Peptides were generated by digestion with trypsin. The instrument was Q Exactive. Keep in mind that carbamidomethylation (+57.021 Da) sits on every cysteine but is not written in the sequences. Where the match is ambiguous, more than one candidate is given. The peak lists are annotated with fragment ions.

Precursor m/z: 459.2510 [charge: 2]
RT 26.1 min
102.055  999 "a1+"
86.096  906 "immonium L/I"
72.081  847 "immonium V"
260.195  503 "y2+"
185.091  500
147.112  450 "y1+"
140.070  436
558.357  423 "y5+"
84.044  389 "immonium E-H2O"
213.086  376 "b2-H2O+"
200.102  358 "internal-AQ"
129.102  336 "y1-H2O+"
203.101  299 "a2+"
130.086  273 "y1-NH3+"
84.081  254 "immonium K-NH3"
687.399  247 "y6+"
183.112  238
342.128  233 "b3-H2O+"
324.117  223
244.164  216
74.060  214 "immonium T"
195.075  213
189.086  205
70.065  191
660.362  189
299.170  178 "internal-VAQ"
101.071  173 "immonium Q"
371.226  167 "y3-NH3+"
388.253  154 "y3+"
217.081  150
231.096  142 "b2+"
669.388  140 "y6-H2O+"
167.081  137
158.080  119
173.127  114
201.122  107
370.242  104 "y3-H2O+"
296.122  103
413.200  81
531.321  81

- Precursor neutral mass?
  916.487 Da. Working: subtract the proton mass 1.00728 from the m/z, then multiply by 2.

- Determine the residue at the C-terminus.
  Lysine [K].

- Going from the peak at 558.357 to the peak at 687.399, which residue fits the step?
  The two peaks differ by 129.042; this matches glutamate (E), residue mass 129.043.

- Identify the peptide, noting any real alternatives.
  ETEVAQLK [0.99]

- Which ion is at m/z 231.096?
  m/z 231.096 = b2+; the first 2 residues (ET), charge 1+.

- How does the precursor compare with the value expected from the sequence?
  The theoretical value, m/z 459.2506, yields a relative error of +1.0 ppm.